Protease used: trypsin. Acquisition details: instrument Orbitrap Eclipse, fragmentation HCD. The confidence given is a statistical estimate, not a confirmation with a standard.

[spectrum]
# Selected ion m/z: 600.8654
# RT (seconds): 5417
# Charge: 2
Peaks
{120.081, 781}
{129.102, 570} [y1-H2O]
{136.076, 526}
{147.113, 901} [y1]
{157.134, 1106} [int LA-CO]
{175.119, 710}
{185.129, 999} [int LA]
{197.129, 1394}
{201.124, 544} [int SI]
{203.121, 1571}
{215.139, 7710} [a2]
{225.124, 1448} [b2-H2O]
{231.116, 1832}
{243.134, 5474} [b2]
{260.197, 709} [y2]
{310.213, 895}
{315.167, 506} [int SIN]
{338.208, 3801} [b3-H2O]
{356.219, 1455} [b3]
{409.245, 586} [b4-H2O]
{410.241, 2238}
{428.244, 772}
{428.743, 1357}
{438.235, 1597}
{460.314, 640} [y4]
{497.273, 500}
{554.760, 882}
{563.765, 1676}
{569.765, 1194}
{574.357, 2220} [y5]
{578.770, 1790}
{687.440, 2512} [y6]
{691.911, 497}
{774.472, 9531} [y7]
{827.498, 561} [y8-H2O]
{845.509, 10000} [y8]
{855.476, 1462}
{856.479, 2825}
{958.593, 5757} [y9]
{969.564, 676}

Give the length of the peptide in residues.
Number of residues: 11.

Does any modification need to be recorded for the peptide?
No, nothing to report.

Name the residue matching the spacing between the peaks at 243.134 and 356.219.
The peaks are 113.085 apart, matching leucine or isoleucine (L/I) with residue mass 113.084.

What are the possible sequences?
ELLASINSLLK
Probability: 0.99
Competing matches: -

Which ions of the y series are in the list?
y1, y2, y4, y5, y6, y7, y8 and y9.

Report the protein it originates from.
Nucleotide exchange factor SIL1 (Sil1, A0A9J7FE92), residues 502 to 512 (other genes whose proteins hold it: 1).

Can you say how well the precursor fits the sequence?
The calculated value is m/z 600.8635, and the resulting error is +3.1 ppm.